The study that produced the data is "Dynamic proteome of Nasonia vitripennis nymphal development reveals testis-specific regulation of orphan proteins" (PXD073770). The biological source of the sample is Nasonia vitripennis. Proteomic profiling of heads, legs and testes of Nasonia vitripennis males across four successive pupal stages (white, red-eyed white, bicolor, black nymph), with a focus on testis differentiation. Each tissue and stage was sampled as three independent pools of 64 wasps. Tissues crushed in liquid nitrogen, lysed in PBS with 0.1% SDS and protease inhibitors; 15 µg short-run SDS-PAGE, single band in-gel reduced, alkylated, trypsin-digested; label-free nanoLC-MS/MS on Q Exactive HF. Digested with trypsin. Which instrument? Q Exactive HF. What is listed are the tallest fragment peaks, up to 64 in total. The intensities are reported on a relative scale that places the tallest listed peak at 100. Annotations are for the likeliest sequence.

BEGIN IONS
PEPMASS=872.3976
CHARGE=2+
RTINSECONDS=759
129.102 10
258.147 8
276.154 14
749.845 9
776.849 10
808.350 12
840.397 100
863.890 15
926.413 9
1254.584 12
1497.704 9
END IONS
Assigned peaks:
- 129.102: y1-18
- 258.147: y2-18
- 276.154: y2
- 840.397: parent-64^2
- 863.890: parent-17^2
- 926.413: y7
- 1254.584: y10
- 1497.704: y12
Peptide matches:
1) M(+15.99)VNEAEKYRSEDEK, 90%
Modified residues: oxidation on M1
Calculated mass: 1742.7781 Da
Intensity explained: 85%
Bond coverage: 4 of 13
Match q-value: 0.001
From protein: Heat shock 70 kDa protein cognate 4 (100114493, A0A7M6UWG2)
Taxon: Nasonia vitripennis
Order not fixed by the main ion series: M1-V2, N3-E4, A5-K7, Y8-D12, E13-K14